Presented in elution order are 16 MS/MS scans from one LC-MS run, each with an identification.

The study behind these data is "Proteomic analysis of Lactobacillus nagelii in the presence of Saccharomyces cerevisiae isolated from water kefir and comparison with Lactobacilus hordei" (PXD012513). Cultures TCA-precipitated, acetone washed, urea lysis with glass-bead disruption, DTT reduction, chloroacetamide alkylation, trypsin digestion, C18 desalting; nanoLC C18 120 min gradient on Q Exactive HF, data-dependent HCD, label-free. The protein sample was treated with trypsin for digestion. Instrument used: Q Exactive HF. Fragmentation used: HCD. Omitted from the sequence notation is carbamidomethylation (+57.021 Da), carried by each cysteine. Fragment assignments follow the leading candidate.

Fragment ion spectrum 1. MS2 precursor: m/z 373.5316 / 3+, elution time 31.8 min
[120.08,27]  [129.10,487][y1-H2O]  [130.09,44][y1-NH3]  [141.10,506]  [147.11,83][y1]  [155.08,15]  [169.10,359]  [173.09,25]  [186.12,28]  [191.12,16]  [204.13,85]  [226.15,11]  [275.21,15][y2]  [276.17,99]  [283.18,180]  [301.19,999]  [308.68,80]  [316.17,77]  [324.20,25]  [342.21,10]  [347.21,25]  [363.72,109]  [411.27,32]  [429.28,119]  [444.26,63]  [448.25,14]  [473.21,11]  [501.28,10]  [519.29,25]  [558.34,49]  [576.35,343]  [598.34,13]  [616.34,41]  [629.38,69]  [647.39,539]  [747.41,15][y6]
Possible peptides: {"NTGVPM(ox)IDKK": "strong, 90%"}
Chemical formula: C47H83N13O16S
Bonds covered: 3 of 9
Residues whose order the peaks leave open: N1-V4, P5-D8

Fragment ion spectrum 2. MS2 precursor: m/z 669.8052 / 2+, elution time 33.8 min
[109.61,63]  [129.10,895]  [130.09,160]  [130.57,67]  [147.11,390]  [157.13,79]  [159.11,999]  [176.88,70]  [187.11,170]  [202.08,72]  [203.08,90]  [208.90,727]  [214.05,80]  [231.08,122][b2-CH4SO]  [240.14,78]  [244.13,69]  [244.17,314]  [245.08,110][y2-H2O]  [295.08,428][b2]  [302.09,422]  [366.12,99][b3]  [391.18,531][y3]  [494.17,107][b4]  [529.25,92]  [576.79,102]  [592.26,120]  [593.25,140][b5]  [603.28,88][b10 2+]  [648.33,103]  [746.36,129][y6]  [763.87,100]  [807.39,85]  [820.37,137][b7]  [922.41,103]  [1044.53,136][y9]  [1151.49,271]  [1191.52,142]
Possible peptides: {"M(ox)M(ox)AQVNIQKED": "very strong, 99%"}
Chemical formula: C53H91N15O21S2
Bonds covered: 7 of 10
Residues whose order the peaks leave open: N6-I7, K9-E10

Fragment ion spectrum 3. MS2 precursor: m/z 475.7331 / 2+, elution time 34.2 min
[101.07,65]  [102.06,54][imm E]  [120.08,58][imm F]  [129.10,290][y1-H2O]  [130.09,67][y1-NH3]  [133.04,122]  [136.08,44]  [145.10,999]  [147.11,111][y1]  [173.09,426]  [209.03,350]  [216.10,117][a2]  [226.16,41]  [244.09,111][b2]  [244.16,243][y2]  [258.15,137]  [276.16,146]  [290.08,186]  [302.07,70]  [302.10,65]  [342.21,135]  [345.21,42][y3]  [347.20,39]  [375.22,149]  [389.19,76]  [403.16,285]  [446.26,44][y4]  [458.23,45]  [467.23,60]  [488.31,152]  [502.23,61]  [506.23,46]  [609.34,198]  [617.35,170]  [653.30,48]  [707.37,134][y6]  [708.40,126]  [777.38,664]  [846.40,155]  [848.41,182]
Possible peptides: {"NENFTTPK": "strong, 90%"}
Chemical formula: C41H63N11O15
Bonds covered: 5 of 7
Residues whose order the peaks leave open: N1-E2, N3-F4

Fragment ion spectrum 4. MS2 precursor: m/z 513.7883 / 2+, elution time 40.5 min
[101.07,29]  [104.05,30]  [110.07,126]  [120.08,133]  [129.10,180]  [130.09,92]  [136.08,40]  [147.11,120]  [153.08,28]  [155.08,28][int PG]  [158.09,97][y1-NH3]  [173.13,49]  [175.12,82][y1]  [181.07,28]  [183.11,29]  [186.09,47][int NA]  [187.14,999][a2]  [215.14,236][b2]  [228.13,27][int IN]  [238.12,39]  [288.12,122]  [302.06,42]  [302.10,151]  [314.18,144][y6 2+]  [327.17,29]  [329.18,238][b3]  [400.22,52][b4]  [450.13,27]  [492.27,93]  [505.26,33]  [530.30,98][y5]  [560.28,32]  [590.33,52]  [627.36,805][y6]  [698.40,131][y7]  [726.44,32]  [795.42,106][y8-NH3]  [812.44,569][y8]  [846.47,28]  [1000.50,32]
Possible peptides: {"TINAPGAINR": "very strong, 99%"}
Chemical formula: C43H75N15O14
Bonds covered: 5 of 9
Residues whose order the peaks leave open: T1-I2, G6-N9

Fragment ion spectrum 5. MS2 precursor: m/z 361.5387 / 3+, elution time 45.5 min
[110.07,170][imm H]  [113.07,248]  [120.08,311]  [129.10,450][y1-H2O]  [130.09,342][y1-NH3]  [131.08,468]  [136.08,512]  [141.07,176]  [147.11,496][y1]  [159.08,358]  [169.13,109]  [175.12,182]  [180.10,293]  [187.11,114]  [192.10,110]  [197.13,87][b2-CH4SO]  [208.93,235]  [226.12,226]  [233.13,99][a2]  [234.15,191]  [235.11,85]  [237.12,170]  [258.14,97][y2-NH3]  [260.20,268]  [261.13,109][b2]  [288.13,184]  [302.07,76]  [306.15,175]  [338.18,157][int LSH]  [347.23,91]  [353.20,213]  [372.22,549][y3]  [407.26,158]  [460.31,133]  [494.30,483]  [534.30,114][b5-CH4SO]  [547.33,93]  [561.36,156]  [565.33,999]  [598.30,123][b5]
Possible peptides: {"LM(ox)LSHLPQK": "very strong, 99%"}
Chemical formula: C48H83N13O13S
Bonds covered: 4 of 8
Residues whose order the peaks leave open: L1-M2, L3-H5, P7-Q8

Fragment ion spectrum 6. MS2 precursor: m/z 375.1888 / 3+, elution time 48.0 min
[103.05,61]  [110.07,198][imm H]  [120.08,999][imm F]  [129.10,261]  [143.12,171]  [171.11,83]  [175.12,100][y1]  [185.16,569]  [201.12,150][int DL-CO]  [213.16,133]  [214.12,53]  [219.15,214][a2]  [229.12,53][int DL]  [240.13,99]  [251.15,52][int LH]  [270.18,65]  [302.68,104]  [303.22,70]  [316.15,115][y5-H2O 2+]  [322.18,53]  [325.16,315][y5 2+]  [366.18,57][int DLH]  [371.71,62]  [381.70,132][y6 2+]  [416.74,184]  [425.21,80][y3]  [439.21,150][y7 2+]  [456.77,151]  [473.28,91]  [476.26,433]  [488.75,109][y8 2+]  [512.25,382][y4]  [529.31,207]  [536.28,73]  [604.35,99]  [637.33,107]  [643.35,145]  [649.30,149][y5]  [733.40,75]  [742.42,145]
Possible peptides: {"FVDLHSSYR": "very strong, 99%"}
Chemical formula: C51H74N14O15
Bonds covered: 7 of 8
Residues whose order the peaks leave open: S7-Y8
Probable co-eluting peptide: LVGIVNPEKR [z=3] - 213.16 b2 | 270.18 b3 | 303.22 y2 | 529.31 y4 | 643.35 y5 | 742.42 y6

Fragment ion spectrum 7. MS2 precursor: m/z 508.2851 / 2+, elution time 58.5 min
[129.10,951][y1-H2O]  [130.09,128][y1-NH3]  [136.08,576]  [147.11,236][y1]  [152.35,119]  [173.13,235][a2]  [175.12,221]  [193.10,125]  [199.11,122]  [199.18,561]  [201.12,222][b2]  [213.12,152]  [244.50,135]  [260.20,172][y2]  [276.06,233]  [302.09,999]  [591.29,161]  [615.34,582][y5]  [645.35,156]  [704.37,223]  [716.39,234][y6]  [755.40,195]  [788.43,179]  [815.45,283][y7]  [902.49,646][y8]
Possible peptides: {"ISVTPEELK": "very strong, 99%"}
Chemical formula: C45H78N10O16
Bonds covered: 6 of 8
Residues whose order the peaks leave open: P5-E7

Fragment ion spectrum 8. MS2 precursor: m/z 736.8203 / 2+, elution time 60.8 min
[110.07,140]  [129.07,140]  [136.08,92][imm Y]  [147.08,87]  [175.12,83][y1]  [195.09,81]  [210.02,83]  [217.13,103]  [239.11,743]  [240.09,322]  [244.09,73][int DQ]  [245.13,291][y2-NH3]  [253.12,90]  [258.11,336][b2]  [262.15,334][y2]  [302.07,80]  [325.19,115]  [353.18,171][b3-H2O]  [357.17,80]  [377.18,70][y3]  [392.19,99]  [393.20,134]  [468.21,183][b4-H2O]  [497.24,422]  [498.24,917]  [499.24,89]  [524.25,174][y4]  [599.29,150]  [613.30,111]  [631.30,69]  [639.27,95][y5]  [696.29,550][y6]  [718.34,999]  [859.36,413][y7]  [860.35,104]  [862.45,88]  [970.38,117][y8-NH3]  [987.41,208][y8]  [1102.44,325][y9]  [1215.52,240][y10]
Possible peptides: {"EQLDQYGDFDSR": "very strong, 99%"}
Chemical formula: C62H89N17O25
Bonds covered: 10 of 11
Residues whose order the peaks leave open: E1-Q2

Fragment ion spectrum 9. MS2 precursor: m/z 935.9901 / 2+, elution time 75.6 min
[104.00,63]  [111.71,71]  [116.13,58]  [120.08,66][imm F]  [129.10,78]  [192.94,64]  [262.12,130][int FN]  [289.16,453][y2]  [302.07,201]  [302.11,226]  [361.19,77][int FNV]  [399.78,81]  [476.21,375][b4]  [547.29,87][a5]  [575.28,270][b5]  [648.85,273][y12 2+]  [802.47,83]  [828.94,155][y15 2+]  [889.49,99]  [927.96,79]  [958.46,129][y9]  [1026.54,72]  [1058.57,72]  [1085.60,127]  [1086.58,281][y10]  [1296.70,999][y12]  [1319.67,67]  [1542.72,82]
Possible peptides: {"VDFNVPIKNGVIGNDNR": "strong, 90%"}
Chemical formula: C81H131N25O26
Bonds covered: 6 of 16
Residues whose order the peaks leave open: V1-D2, F3-N4, P6-I7, N9-D15, N16-R17

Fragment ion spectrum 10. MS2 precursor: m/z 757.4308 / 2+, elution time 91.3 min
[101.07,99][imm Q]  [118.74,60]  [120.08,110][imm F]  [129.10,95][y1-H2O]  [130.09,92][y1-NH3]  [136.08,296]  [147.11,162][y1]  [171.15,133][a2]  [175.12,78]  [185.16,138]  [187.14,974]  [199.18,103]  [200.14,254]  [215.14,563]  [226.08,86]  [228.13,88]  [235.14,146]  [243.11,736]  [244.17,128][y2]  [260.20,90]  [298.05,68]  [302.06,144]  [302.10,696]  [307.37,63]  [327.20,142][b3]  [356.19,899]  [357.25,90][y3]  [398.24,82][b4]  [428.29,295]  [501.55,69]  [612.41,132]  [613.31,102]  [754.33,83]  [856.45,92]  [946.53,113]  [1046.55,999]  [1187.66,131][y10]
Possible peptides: {"VVQAFITNFHLPK": "strong, 90%"}
Chemical formula: C73H112N18O17
Bonds covered: 5 of 12
Residues whose order the peaks leave open: V1-Q3, F5-H10

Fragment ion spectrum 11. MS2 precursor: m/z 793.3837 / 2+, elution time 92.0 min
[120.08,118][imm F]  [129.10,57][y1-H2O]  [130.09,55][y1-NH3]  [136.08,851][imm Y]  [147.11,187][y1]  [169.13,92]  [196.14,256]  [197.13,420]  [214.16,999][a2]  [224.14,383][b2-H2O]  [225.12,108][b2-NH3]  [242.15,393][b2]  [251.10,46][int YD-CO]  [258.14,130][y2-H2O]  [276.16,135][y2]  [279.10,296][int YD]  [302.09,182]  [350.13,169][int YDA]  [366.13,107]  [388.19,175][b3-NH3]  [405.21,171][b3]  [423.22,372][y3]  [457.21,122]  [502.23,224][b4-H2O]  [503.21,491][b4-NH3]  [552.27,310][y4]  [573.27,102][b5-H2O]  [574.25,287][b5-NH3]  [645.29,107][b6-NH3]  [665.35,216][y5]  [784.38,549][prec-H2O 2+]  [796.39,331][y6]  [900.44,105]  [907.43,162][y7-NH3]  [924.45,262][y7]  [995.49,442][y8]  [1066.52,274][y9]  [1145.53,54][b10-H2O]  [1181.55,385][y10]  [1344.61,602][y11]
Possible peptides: {"QLYDAAQMLEFEK": "very strong, 99%"}
Chemical formula: C71H108N16O23S
Bonds covered: 11 of 12
Residues whose order the peaks leave open: Q1-L2

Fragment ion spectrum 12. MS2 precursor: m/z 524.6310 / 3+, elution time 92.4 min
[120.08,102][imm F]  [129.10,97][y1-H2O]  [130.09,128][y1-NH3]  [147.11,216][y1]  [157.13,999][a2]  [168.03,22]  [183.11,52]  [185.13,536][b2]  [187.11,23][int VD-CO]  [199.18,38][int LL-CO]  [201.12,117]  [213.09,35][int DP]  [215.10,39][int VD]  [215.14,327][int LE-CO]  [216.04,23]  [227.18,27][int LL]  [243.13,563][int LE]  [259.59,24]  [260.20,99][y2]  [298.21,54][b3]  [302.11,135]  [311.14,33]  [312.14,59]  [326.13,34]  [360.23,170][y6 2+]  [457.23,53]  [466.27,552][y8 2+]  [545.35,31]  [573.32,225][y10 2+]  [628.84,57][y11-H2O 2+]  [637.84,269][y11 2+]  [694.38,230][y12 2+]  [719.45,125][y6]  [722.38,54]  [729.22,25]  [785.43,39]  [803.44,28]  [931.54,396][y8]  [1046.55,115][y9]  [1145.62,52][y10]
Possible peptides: {"ALLEVDPDFRGVLK": "very strong, 99%"}
Chemical formula: C72H118N18O21
Bonds covered: 8 of 13
Residues whose order the peaks leave open: A1-L2, P7-D8, F9-V12

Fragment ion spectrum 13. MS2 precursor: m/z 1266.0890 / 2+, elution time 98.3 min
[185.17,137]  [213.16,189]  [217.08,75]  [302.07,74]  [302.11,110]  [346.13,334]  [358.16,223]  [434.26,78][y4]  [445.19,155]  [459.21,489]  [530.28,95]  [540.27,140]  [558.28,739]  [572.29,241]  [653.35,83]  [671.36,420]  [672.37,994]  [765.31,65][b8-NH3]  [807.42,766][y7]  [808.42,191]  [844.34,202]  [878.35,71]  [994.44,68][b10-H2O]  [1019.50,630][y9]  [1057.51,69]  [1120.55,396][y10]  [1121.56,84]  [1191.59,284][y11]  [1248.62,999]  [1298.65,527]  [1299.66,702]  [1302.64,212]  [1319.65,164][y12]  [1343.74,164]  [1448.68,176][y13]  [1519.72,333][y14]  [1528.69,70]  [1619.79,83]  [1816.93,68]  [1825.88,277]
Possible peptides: {"GAGFSNFTMVAEQATPDPEFSTVK": "strong, 90%"}
Chemical formula: C112H167N27O38S
Bonds covered: 8 of 23
Residues whose order the peaks leave open: G1-V10, P16-D17, P18-F20, S21-K24

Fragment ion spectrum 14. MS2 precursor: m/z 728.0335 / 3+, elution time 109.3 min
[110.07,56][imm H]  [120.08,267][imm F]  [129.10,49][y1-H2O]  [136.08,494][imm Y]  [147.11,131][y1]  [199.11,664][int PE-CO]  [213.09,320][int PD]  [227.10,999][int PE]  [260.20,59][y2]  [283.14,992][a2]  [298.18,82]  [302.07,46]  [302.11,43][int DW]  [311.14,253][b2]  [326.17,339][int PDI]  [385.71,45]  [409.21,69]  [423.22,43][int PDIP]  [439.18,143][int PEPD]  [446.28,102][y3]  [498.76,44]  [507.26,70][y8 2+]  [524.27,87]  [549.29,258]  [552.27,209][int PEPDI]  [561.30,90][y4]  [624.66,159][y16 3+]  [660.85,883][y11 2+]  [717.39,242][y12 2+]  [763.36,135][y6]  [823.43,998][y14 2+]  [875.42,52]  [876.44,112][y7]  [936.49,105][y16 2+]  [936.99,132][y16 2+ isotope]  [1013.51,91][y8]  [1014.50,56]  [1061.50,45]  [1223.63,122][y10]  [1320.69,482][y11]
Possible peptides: {"YFPEPDIPPIHISDDWIK": "very strong, 99%"}
Chemical formula: C105H148N22O29
Bonds covered: 12 of 17
Residues whose order the peaks leave open: Y1-F2, P3-E4, P5-D6, P9-I10, S13-D14

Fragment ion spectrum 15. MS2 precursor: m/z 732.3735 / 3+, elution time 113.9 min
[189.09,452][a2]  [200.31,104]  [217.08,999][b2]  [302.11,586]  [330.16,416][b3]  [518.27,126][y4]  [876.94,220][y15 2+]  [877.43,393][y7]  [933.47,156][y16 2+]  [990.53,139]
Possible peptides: {"SEILSAIDDVKFFPDWGQK": "strong, 90%"}
Chemical formula: C102H151N23O31
Bonds covered: 5 of 18
Residues whose order the peaks leave open: S1-E2, S5-F12, F13-D15, W16-K19

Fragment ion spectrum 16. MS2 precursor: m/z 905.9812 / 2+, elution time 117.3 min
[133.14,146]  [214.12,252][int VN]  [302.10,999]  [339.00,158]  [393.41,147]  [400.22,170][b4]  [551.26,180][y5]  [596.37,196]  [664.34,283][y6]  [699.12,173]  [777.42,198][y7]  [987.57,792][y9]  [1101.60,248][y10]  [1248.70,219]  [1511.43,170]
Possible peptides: {"SVVNYFNPLILTGAM(ox)R": "strong, 90%"}
Chemical formula: C82H131N21O23S
Bonds covered: 6 of 15
Residues whose order the peaks leave open: S1-N4, Y5-F6, P8-L9, T12-R16